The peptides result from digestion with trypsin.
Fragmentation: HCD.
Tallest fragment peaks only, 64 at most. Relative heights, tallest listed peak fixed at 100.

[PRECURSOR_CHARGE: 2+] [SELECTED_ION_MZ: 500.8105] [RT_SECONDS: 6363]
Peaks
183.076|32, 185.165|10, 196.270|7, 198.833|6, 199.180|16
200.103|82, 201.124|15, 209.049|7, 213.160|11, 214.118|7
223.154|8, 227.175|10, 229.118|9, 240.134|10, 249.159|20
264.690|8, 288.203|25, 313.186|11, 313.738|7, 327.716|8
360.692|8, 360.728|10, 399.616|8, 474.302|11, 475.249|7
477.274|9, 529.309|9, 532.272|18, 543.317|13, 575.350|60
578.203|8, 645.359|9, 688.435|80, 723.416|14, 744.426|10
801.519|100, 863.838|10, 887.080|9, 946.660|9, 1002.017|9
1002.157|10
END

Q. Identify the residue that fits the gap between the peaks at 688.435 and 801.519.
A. With a residue mass of 113.084, leucine or isoleucine (L/I) matches the gap of 113.084.

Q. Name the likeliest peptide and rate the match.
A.
- AQIITSLVR - 99%

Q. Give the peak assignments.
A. {"183.08": "b2-NH3", "185.17": "internal LV-CO", "199.18": "internal II-CO", "200.10": "b2", "201.12": "internal SL", "213.16": "internal LV", "227.18": "internal II", "313.19": "b3", "474.30": "y4", "575.35": "y5", "688.44": "y6", "801.52": "y7"}

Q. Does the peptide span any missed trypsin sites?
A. Zero.

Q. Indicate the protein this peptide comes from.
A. Isoleucine--tRNA ligase (ileS, Q8KFL5), residues 839 to 847.

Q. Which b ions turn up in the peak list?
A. b2 and b3.